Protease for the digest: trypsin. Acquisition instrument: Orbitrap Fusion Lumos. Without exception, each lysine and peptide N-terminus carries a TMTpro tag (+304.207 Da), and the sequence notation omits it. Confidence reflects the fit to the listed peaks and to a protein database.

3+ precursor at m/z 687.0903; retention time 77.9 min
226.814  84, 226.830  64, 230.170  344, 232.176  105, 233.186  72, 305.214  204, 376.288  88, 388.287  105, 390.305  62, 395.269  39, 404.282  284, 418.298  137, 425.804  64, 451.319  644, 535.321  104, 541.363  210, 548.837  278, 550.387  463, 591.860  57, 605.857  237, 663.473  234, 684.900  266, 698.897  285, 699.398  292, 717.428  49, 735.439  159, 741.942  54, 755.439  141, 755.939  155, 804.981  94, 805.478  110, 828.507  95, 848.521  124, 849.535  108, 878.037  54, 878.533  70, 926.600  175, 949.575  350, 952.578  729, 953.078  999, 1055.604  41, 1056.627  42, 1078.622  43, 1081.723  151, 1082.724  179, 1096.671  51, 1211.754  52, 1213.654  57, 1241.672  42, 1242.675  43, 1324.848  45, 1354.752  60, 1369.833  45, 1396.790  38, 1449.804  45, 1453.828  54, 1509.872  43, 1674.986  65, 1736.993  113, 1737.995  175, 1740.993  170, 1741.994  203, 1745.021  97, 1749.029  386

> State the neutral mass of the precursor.
In daltons, 2058.249, from (m/z − 1.00728) × 3.

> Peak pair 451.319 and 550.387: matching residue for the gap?
The match is valine (V): gap 99.068, residue mass 99.068.

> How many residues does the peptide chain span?
Length: 9 residues.

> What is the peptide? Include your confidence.
LKMDNWIVK (confidence 0.99)

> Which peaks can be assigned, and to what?
* 451.319 = y1
* 550.387 = y2
* 699.398 = b6++ iso1
* 698.897 = b6++
* 548.837 = b4++
* 605.857 = b5++
* 663.473 = y3
* 305.214 = tag ion
* 755.939 = b7++ iso1
* 755.439 = b7++
* 418.298 = b1
* 805.478 = b8++ iso1
* 804.981 = b8++
* 425.804 = b2++
* 390.305 = a1
* 1096.671 = b4
* 1509.872 = b7
* 1078.622 = y6
* 1396.790 = b6

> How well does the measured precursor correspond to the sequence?
Since the calculated m/z is 687.0900, the error works out to +0.5 ppm.